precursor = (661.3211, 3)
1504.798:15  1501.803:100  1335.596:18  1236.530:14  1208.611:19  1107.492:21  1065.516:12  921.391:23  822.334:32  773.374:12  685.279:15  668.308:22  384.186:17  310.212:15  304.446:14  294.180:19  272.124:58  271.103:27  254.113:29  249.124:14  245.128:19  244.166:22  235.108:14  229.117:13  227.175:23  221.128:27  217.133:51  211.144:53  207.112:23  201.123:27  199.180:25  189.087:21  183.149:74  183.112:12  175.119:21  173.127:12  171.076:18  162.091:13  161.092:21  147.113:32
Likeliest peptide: TSTFPIVESVVHEGDLHD
Assignment confidence: 99%
Other contenders: none found
Modifications: none
Error: -0.7 ppm
Matched intensity: 33%
Backbone bonds with an ion: 10 of 17
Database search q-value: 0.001
Source protein: Protein AHNAK2 (AHNAK2, Q8IVF2)
Taxon: Homo sapiens
Fragment assignments: 272.124 is b3-H2O | 822.334 is y7 | 271.103 is y2 | 921.391 is y8 | 668.308 is y12^2+ | 1107.492 is y10 | 189.087 is b2 | 161.092 is a2 | 171.076 is b2-H2O | 1335.596 is y12 | 384.186 is y3 | 310.212 is internal-PIV | 685.279 is y6 | 1236.530 is y11 | 773.374 is y14^2+

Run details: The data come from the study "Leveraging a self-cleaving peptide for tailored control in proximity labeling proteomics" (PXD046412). Sample species: Homo sapiens. The study tests a T2A self-cleaving peptide and a non-cleavable mutant as matched controls for TurboID proximity labeling, so that the protein of interest is present in both experimental and control setups. It is applied to find interactors of the glucocorticoid receptor and the SARS-CoV-2 nucleocapsid and NSP7 proteins in doxycycline-inducible human cells. Peptides were generated by digestion with trypsin. Run on Q Exactive HF. Note that fragments of known charge are reported as if singly charged.